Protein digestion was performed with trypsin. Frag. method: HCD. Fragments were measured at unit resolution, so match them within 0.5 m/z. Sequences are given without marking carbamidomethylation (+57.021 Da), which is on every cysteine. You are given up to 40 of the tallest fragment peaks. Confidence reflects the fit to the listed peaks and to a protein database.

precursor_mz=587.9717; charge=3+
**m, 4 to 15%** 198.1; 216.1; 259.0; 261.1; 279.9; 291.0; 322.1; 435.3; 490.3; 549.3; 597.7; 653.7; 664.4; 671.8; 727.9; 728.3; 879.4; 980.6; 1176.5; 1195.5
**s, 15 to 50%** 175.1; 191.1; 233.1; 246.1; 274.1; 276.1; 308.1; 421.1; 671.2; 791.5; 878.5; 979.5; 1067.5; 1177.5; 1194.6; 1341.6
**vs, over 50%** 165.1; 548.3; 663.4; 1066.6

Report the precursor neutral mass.
The neutral mass is 1760.893 Da, from (m/z − 1.00728) × 3.

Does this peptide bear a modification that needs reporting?
Negative.

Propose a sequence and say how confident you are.
FCLFQSTSKDLLFR (0.99)

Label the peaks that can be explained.
y1 at 175.1, y2 at 322.1, y3 at 435.3, y4 at 548.3, y5 at 663.4, y6 at 791.5, y7 at 878.5, y8 at 979.5, y8^2 at 490.3, y9 at 1066.6, y10 at 1194.6, y10^2 at 597.7, y11 at 1341.6, y11^2 at 671.2, y12^2 at 727.9, b2 at 308.1, b3 at 421.1, y4 isotope at 549.3, y7 isotope at 879.4, y8 isotope at 980.6, y9 isotope at 1067.5, y10 isotope at 1195.5

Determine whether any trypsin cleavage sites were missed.
Missed cleavages: 1; C-terminal to K9.